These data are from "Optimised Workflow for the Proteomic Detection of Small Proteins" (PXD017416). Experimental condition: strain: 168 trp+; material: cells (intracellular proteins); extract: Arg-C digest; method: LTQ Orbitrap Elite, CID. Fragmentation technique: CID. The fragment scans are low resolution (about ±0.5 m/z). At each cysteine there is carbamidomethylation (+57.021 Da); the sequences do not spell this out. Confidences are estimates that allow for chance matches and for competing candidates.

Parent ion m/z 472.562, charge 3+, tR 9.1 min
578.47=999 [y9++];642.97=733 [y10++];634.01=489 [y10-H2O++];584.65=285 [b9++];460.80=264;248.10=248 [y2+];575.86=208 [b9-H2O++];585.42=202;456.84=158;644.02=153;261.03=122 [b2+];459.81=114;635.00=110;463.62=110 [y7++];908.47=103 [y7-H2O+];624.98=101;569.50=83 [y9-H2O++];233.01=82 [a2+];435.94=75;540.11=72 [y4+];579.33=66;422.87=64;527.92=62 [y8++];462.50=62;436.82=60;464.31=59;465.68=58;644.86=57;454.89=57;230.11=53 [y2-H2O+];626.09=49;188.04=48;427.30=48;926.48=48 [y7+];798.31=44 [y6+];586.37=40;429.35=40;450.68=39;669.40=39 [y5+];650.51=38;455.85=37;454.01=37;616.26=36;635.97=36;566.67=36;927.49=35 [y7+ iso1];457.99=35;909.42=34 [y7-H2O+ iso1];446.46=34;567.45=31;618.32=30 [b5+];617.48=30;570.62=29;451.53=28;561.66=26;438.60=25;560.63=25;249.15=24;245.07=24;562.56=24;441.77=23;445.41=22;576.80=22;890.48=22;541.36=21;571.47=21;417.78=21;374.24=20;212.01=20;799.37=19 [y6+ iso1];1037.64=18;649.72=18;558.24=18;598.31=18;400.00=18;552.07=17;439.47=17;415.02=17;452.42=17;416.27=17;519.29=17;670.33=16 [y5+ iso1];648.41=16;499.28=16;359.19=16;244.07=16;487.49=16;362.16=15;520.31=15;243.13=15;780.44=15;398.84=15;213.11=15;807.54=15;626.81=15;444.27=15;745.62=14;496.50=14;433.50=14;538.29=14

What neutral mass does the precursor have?
Evaluating 3 × (m/z − 1.00728) gives 1414.664 Da.

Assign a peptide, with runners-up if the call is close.
METKKEEYETK (0.99)

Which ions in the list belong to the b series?
b2, b5 and b9.

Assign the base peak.
m/z 578.47, ion y9++, the last 9 residues (TKKEEYETK), charge 2+.

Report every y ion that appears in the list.
y2, y4, y5, y6, y7, y8, y9 and y10.